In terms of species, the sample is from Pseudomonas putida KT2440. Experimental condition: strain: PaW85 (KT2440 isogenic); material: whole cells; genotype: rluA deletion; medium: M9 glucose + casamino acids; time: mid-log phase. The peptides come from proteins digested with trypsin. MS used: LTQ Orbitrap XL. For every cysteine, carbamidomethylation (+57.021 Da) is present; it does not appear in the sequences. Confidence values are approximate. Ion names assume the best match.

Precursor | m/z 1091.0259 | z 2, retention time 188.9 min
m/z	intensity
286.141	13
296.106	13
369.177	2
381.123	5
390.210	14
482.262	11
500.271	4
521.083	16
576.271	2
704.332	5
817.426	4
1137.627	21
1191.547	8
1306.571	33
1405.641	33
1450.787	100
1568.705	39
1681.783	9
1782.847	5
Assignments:
390.210 y(4)
576.271 y(6)
704.332 y(7)
817.426 y(8)
1191.547 y(11)
1306.571 y(12)
1405.641 y(13)
1568.705 y(14)
1681.783 y(15)
1782.847 y(16)
286.141 b(3)
500.271 b(5)
482.262 b(5)-H2O
Leading candidate: LGDITLYVDCDVIQADGGTR
Certainty: high
PTMs: only the fixed ones | Elemental formula: C92H149N25O34S | Calculated mass: 2180.0419 Da | Matched intensity: 53% | Bond coverage: 11 of 19 | Source protein: Ribonuclease PH (rph, Q88C89) | Residues: 108-127 | Species: Pseudomonas putida | Neutral mass: 2180.037 Da